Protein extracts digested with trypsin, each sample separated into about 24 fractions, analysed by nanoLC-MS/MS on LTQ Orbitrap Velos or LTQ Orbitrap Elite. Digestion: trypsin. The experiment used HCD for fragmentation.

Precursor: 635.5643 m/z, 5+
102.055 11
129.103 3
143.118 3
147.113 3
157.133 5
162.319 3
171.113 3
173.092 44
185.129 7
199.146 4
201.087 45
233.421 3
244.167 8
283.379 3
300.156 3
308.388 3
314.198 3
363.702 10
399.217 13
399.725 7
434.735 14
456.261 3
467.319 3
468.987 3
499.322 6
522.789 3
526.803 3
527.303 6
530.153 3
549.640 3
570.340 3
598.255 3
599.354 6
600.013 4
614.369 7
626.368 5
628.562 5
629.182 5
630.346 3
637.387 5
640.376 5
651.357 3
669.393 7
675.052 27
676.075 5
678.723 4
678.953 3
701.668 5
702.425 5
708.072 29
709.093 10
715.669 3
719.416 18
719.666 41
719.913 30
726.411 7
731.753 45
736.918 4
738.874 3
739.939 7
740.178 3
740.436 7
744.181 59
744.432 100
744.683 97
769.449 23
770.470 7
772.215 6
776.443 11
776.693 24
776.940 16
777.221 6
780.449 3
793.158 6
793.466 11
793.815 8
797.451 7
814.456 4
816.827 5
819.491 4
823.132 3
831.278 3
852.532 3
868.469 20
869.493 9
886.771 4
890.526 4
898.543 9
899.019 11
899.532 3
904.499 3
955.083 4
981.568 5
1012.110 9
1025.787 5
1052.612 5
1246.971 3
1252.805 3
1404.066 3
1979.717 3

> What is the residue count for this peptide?
Length: 31 residues.

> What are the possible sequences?
AEVARAQAALAVNISAARGLQDVLRTNLGPK - 0.99

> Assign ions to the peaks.
147.113 y1+; 244.167 y2+; 898.543 y8+; 819.491 y15++; 570.340 y16+++; 599.354 y17+++; 675.052 y19+++; 708.072 y20+++; 731.753 y21+++; 769.449 y22+++; 201.087 b2+; 300.156 b3+; 527.303 b5+; 363.702 b7++; 399.217 b8++; 868.469 b9+; 434.735 b9++; 526.803 b11++; 726.411 b22+++; 129.103 y1-H2O+; 1052.612 y20-H2O++; 173.092 a2+; 102.055 immonium E